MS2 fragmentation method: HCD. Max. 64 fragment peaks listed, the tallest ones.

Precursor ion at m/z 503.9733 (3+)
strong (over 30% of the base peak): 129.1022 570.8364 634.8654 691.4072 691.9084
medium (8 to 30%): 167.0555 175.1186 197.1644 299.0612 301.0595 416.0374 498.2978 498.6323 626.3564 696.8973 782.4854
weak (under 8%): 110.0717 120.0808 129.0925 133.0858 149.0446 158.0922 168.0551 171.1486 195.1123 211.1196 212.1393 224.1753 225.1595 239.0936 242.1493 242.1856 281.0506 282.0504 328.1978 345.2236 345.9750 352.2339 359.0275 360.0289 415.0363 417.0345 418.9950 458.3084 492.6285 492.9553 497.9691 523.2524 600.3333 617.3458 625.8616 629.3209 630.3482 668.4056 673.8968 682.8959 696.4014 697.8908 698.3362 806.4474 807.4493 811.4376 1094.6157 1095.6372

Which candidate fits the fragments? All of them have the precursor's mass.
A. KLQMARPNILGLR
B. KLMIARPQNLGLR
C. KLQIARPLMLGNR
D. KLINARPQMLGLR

KLQMARPNILGLR, option A.

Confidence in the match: 99%
Assignments:
175.1186,y1
345.2236,y3
458.3084,y4
782.4854,y7
570.8364,y10²⁺
634.8654,y11²⁺
691.4072,y12²⁺
242.1856,b2
668.4056,b12²⁺
158.0922,y1-NH3
328.1978,y3-NH3
626.3564,y11-NH3²⁺
682.8959,y12-NH3²⁺
224.1753,b2-H2O
225.1595,b2-NH3
352.2339,b3-H2O
497.9691,precursor-H2O³⁺
498.2978,precursor-NH3³⁺
242.1493,LQ internal
498.6323,precursor-NH3³⁺ iso1
691.9084,y12²⁺ iso1